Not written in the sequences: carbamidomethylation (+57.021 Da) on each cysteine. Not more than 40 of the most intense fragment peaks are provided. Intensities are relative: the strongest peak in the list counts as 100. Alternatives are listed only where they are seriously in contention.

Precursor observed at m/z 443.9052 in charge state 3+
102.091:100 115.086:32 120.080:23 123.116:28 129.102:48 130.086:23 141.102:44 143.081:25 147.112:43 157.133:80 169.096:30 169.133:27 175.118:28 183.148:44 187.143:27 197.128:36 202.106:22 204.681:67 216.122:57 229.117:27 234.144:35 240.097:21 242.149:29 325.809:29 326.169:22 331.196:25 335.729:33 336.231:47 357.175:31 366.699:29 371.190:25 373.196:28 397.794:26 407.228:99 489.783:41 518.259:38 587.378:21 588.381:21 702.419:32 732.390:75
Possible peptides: {"AAVEQVPVEPYK": 0.99}
Mods: none
Formula: C61H96N14O19
Share of listed intensity explained: 34%
Bond coverage: 6 of 11
Protein match: 2-oxoisovalerate dehydrogenase subunit beta, mitochondrial (Bckdhb, Q6P3A8)
Protein positions: 244-255
Measured neutral mass: 1328.694 Da
Order not fixed by the main ion series: Q5-V6, P7-E9, P10-Y11
Peak assignments: y1 = 147.112, y3 = 407.228, y6 = 732.390, y6++ = 366.699, b2 = 143.081, b3 = 242.149, b4 = 371.190, y1-H2O = 129.102, y1-NH3 = 130.086, y4-H2O = 518.259, a2 = 115.086, int PVE = 326.169, int VEQ = 357.175

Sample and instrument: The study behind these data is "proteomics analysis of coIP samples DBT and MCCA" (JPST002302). Taxonomy: Mus musculus. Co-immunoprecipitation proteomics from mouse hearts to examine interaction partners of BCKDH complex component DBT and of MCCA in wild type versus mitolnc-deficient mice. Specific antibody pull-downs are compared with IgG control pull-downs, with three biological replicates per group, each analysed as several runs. Conditions of this sample: genotype: wild type; treatment: anti-DBT antibody pull-down. Digestion: trypsin. MS/MS on Q Exactive, fragmentation by HCD.